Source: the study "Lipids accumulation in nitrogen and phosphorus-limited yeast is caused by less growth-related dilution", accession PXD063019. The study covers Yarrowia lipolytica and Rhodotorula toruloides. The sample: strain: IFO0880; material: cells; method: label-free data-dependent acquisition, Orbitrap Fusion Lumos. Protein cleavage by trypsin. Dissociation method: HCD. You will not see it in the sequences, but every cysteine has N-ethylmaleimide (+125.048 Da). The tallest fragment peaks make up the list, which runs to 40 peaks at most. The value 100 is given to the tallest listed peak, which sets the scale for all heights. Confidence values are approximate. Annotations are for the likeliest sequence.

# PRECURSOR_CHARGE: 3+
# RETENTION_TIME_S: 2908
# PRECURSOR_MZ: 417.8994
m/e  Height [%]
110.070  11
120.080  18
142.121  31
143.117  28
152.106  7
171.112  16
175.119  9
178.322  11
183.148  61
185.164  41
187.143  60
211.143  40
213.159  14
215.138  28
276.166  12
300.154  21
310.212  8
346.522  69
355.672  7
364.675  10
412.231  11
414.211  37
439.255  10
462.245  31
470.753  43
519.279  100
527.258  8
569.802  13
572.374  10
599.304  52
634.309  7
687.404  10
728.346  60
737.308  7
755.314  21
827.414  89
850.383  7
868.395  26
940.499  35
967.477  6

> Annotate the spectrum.
H immonium at 110.070, y1 at 175.119, PL-CO internal at 183.148, LV-CO internal at 185.164, a2 at 187.143, PL internal at 211.143, LV internal at 213.159, b2 at 215.138, y2 at 276.166, y4²⁺ at 300.154, PLV internal at 310.212, y8³⁺ at 346.522, y5-H2O²⁺ at 355.672, y5²⁺ at 364.675, y6²⁺ at 414.211, PLVE internal at 439.255, y3 at 462.245, y7²⁺ at 470.753, y8²⁺ at 519.279, y9²⁺ at 569.802, y4 at 599.304, y5 at 728.346, y6 at 827.414, y7 at 940.499

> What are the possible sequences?
ITPLVEHWTR
How sure: 0.99
Next best: none